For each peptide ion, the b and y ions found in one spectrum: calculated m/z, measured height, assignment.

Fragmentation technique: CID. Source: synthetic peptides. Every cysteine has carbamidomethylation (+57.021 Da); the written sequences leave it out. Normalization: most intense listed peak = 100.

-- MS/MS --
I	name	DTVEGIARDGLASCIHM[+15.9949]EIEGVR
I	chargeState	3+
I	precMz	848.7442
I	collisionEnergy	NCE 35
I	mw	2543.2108
# Mass | I [%] | Annotation
287.1714 | 1 | y5^2
316.1503 | 1 | b3
331.2088 | 17 | y3
425.2104 | 8 | y7^2
445.1929 | 6 | b4
460.2514 | 12 | y4
479.2354 | 4 | b9^2
493.7398 | 14 | y8^2
502.2144 | 4 | b5
550.2819 | 11 | y9^2
564.2882 | 3 | b11^2
573.3355 | 16 | y5
599.8068 | 12 | b12^2
615.2985 | 9 | b6
630.2972 | 7 | y10^2
643.3228 | 10 | b13^2
673.8132 | 27 | y11^2
686.3356 | 13 | b7
702.3781 | 30 | y6
709.3318 | 19 | y12^2
723.3381 | 12 | b14^2
765.8738 | 8 | y13^2
779.8801 | 13 | b15^2
794.3845 | 28 | y14^2
842.4366 | 11 | b8
851.8980 | 2 | y15^2
921.9273 | 14 | b17^2
957.4636 | 22 | b9
965.4671 | 12 | y17^2
986.4486 | 50 | b18^2
986.4724 | 50 | y8
1014.4850 | 100 | b10
1042.9906 | 18 | b19^2
1050.5199 | 28 | y19^2
1099.5564 | 13 | y9
1107.5120 | 27 | b20^2
1115.0411 | 23 | y20^2
1127.5691 | 16 | b11
1136.0226 | 8 | b21^2
1164.5753 | 2 | y21^2
1185.5569 | 32 | b22^2
1198.6062 | 13 | b12
1215.0992 | 3 | y22^2
1259.5872 | 6 | y10
1285.6383 | 9 | b13
1346.6191 | 1 | y11
1417.6562 | 2 | y12
1445.6689 | 4 | b14
1530.7404 | 2 | y13
1558.7529 | 8 | b15
1587.7617 | 1 | y14

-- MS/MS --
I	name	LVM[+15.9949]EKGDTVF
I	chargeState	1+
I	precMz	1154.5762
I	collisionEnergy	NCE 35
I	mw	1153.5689
# Mass | I [%] | Annotation
360.1952 | 2 | b3
489.2378 | 9 | b4
617.3327 | 9 | b5
666.3457 | 12 | y6
674.3542 | 5 | b6
789.3811 | 26 | b7
795.3883 | 6 | y7
890.4288 | 20 | b8
942.4237 | 12 | y8
989.4972 | 100 | b9
1041.4921 | 1 | y9

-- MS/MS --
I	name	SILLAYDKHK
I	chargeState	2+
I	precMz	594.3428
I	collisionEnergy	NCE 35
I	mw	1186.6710
# Mass | I [%] | Annotation
201.1234 | 32 | b2
284.1717 | 36 | y2
314.2074 | 60 | b3
381.2007 | 4 | y6^2
412.2667 | 38 | y3
427.2915 | 23 | b4
437.7427 | 21 | y7^2
494.2847 | 100 | y8^2
498.3286 | 24 | b5
521.2900 | 11 | b9^2
527.2936 | 15 | y4
550.8268 | 3 | y9^2
661.3920 | 16 | b6
690.3569 | 64 | y5
761.3940 | 96 | y6
776.4189 | 35 | b7
874.4781 | 67 | y7
904.5139 | 30 | b8
987.5622 | 33 | y8
1041.5728 | 7 | b9

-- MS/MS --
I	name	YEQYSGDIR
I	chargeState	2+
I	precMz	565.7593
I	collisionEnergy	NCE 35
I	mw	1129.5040
# Mass | I [%] | Annotation
175.1190 | 4 | y1
274.1454 | 1 | y5^2
288.2030 | 54 | y2
293.1132 | 51 | b2
355.6770 | 1 | y6^2
403.2299 | 6 | y3
419.7063 | 22 | y7^2
421.1718 | 40 | b3
460.2514 | 27 | y4
484.2276 | 3 | y8^2
547.2834 | 58 | y5
584.2351 | 18 | b4
671.2672 | 13 | b5
710.3468 | 82 | y6
728.2886 | 1 | b6
838.4053 | 100 | y7
843.3156 | 34 | b7
956.3996 | 5 | b8
967.4479 | 4 | y8

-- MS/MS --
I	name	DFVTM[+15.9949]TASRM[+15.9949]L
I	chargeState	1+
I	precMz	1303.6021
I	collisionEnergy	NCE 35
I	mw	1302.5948
# Mass | I [%] | Annotation
435.2384 | 1 | y3
463.2187 | 1 | b4
522.2704 | 1 | y4
593.3076 | 2 | y5
694.3552 | 2 | y6
711.3018 | 1 | b6
782.3389 | 2 | b7
841.3906 | 1 | y7
869.3710 | 1 | b8
942.4383 | 1 | y8
1025.4720 | 15 | b9
1041.5067 | 2 | y9
1172.5074 | 11 | b10
1188.5752 | 100 | y10

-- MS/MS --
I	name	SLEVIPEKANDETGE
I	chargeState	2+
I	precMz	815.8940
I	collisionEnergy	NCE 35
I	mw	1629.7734
# Mass | I [%] | Annotation
306.1296 | 2 | y3
330.1660 | 6 | b3
429.2344 | 19 | b4
435.1722 | 1 | y4
541.2980 | 1 | b10^2
542.3184 | 20 | b5
545.2384 | 2 | y10^2
550.1991 | 1 | y5
598.8115 | 1 | b11^2
601.7804 | 1 | y11^2
639.3712 | 1 | b6
651.3146 | 1 | y12^2
663.3328 | 1 | b12^2
664.2421 | 2 | y6
713.8566 | 9 | b13^2
715.8359 | 2 | y13^2
735.2792 | 1 | y7
742.3674 | 4 | b14^2
768.4138 | 1 | b7
772.3779 | 1 | y14^2
863.3741 | 2 | y8
896.5088 | 1 | b8
967.5459 | 2 | b9
992.4167 | 1 | y9
1081.5887 | 2 | b10
1089.4695 | 100 | y10
1196.6157 | 2 | b11
1202.5536 | 11 | y11
1301.6219 | 3 | y12
1325.6583 | 6 | b12
1426.7061 | 1 | b13
1430.6646 | 1 | y13
1483.7275 | 1 | b14

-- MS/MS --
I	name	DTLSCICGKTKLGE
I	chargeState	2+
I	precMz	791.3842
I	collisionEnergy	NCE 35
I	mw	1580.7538
# Mass | I [%] | Annotation
318.1660 | 5 | y3
330.1660 | 5 | b3
417.1980 | 6 | b4
446.2609 | 14 | y4
503.2735 | 4 | y9^2
518.2335 | 2 | b9^2
547.3086 | 19 | y5
568.7574 | 1 | b10^2
577.2286 | 7 | b5
583.2888 | 11 | y10^2
626.8049 | 24 | y11^2
632.8049 | 7 | b11^2
675.4036 | 29 | y6
683.3469 | 20 | y12^2
689.3469 | 100 | b12^2
690.3127 | 18 | b6
717.8576 | 62 | b13^2
732.4250 | 36 | y7
733.8707 | 82 | y13^2
850.3433 | 8 | b7
892.4557 | 53 | y8
907.3648 | 3 | b8
1005.5397 | 29 | y9
1035.4598 | 9 | b9
1136.5074 | 27 | b10
1165.5704 | 17 | y10
1252.6024 | 19 | y11
1264.6024 | 19 | b11
1365.6865 | 2 | y12
1377.6865 | 1 | b12
1434.7080 | 1 | b13
1466.7341 | 1 | y13

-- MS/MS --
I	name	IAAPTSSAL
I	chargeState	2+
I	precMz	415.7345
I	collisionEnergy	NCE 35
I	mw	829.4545
# Mass | I [%] | Annotation
132.1019 | 21 | y1
185.1284 | 10 | b2
203.1390 | 6 | y2
256.1656 | 19 | b3
290.1711 | 8 | y3
353.2183 | 3 | b4
377.2031 | 11 | y4
454.2660 | 8 | b5
478.2508 | 3 | y5
541.2980 | 11 | b6
575.3035 | 35 | y6
628.3301 | 10 | b7
646.3406 | 4 | y7
699.3672 | 100 | b8
717.3777 | 1 | y8

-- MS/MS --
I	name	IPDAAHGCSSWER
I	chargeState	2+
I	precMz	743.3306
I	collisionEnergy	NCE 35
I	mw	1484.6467
# Mass | I [%] | Annotation
303.1557 | 1 | b6^2
304.1616 | 1 | y2
326.1711 | 5 | b3
397.2082 | 9 | b4
412.6714 | 1 | y6^2
441.1822 | 1 | y7^2
455.1978 | 1 | b9^2
468.2453 | 7 | b5
490.2408 | 1 | y3
509.7116 | 13 | y8^2
545.2302 | 3 | y9^2
577.2729 | 9 | y4
591.7535 | 2 | b11^2
605.3042 | 15 | b6
638.2622 | 24 | y11^2
656.2748 | 2 | b12^2
662.3256 | 4 | b7
664.3049 | 6 | y5
686.7886 | 100 | y12^2
822.3563 | 2 | b8
824.3356 | 9 | y6
881.3571 | 40 | y7
909.3883 | 1 | b9
996.4203 | 2 | b10
1018.4160 | 39 | y8
1089.4530 | 14 | y9
1160.4901 | 6 | y10
1182.4996 | 1 | b11
1275.5171 | 4 | y11
1311.5422 | 4 | b12
1372.5698 | 1 | y12